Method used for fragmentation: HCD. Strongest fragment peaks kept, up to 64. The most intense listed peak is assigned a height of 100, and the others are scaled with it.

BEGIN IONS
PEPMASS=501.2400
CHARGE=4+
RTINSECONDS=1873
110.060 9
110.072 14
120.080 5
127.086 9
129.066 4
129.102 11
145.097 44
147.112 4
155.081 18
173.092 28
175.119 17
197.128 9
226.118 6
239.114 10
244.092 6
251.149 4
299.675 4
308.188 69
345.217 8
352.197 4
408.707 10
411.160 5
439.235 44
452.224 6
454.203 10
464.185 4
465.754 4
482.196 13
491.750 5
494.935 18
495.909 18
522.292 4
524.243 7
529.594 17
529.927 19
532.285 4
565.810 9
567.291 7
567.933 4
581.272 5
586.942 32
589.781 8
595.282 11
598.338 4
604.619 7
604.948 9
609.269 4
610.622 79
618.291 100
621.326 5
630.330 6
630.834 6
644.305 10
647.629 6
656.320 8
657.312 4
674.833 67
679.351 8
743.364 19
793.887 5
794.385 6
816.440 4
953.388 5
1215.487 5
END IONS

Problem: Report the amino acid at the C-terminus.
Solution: Asparagine (N)

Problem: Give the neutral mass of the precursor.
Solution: The neutral mass is 2000.931 Da, from (m/z − 1.00728) × 4.

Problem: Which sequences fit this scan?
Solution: ATAGDTHLGGEDFDNRLVN
Posterior probability: 0.99
Could also be: none found

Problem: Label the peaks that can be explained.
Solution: 110.072 -> imm(H), 120.080 -> imm(F), 129.066 -> int. AG, 145.097 -> a2, 155.081 -> b2-H2O, 173.092 -> b2, 226.118 -> b3-H2O, 239.114 -> int. TH, 244.092 -> int. AGD, 299.675 -> y5-NH3^2, 308.188 -> y5^2, 345.217 -> y3, 439.235 -> y7^2, 495.909 -> y13^3, 529.594 -> y14^3, 529.927 -> y14^3 iso1, 567.933 -> y15^3, 581.272 -> y10-NH3^2, 586.942 -> y16^3, 589.781 -> y10^2, 598.338 -> y5-NH3, 610.622 -> y17^3, 618.291 -> y11^2, 644.305 -> y18^3, 674.833 -> y12^2, 743.364 -> y13^2, 793.887 -> y14^2, 794.385 -> y14^2 iso1

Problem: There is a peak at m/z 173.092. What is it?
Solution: The signal at m/z 173.092 corresponds to b2, namely the first 2 residues (AT), charge 1+.